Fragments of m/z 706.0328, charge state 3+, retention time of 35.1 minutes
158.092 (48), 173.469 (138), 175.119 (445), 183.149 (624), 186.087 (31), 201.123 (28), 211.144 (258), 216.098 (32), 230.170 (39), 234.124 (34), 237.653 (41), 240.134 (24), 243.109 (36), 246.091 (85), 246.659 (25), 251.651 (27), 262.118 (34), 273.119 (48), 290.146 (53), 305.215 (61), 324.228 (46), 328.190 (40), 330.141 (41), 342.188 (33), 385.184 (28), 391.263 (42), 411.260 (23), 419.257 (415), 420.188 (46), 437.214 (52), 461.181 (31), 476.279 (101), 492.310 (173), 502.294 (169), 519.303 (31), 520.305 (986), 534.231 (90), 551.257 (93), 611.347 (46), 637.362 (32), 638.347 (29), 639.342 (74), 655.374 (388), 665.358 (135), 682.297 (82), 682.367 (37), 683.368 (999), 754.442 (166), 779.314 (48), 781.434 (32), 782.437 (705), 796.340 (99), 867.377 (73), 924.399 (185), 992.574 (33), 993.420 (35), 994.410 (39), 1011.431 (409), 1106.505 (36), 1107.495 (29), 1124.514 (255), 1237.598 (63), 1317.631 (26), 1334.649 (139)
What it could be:
* (+304.21)-NTYVPILSGANMNFDR	99%
Mods: an iTRAQ 8-plex tag on the N-terminus
Theoretical neutral mass: 2115.0726 Da
Bonds covered: 15 of 15
From protein: Threonine dehydratase, mitochondrial (ILV1, P00927)
Residues: 362-377
Organism: Saccharomyces cerevisiae
Measured neutral mass: 2115.077 Da
Order not fixed by the main ion series: none
Marked peaks: 683.368 = b(3), 520.305 = b(2), 782.437 = b(4), 183.149 = internal PI-CO, 175.119 = y(1), 419.257 = b(1), 1011.431 = y(9), 655.374 = a(3), 211.144 = internal PI, 1124.514 = y(10), 924.399 = y(8), 492.310 = a(2), 502.294 = b(2)-H2O, 754.442 = a(4), 1334.649 = y(12), 665.358 = b(3)-H2O, 796.340 = y(6), 551.257 = y(4), 534.231 = y(4)-NH3, 246.091 = internal NM, 682.297 = y(5), 867.377 = y(7), 1237.598 = y(11), 305.215 = whole tag, 290.146 = y(2), 437.214 = y(3), 273.119 = y(2)-NH3, 779.314 = y(6)-NH3, 158.092 = y(1)-NH3, 324.228 = internal PIL, 420.188 = y(3)-NH3, 391.263 = a(1), 330.141 = internal SGAN, 994.410 = y(9)-NH3, 243.109 = internal GAN, 1106.505 = y(10)-H2O, 993.420 = y(9)-H2O, 262.118 = internal NF, 234.124 = internal NF-CO, 992.574 = b(6), 216.098 = internal SGA, 186.087 = internal AN, 1107.495 = y(10)-NH3, 201.123 = internal LS, 1317.631 = y(12)-NH3, 411.260 = internal PILS

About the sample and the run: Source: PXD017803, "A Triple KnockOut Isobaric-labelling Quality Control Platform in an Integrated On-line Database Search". Material from Saccharomyces cerevisiae was analysed. The sample was digested using trypsin. Precursors were fragmented using HCD.